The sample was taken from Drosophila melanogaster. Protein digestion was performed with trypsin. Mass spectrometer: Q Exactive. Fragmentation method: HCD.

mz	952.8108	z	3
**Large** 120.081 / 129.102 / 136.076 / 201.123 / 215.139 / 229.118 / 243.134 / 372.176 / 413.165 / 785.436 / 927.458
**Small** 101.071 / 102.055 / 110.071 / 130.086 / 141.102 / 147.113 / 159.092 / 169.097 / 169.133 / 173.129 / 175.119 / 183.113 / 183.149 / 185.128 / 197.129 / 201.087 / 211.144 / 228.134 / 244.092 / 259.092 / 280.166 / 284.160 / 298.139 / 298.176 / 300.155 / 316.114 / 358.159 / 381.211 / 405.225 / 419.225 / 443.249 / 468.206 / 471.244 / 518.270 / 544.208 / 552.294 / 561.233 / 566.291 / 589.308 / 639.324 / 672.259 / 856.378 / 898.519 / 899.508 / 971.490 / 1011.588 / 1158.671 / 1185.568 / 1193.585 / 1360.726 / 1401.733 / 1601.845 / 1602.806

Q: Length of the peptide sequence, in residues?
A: 25 amino acid residues.

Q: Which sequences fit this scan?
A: IEEVPAEDMQLAENEFLIPVAHFSK
Estimated confidence: 99%

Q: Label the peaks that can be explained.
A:
243.13: b2
785.44: y7
372.18: b3
215.14: a2
201.12: int. EV-CO
229.12: int. EV
413.17: int. PAED
120.08: imm. F
129.10: y1-H2O
259.09: int. EE
183.15: int. IP-CO
518.27: y4
169.13: int. VP-CO
589.31: y5
110.07: imm. H
102.06: imm. E
898.52: y8
201.09: int. AE
211.14: int. IP
197.13: int. VP
298.14: int. PAE
358.16: int. EEV
169.10: int. PA
471.24: b4
101.07: imm. Q
147.11: y1
552.29: int. PVAHF
1601.85: y14
1193.59: y21++
639.32: b6
1158.67: y10
405.23: int. PVAH
244.09: int. EN
443.25: a4
185.13: int. LA
544.21: int. PAEDM
381.21: y3
316.11: int. AED
1401.73: y12
141.10: int. PA-CO
1011.59: y9
130.09: y1-NH3

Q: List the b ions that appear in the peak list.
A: b2, b3, b4 and b6.

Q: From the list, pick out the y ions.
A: y1, y3, y4, y5, y7, y8, y9, y10, y12, y14 and y21.

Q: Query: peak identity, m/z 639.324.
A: Ion b6 is the peak at m/z 639.324: the first 6 residues (IEEVPA), charge 1+.

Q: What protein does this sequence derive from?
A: Ubiquitin carboxyl-terminal hydrolase 7 (Usp7, Q9VYQ8), residues 1004 to 1028.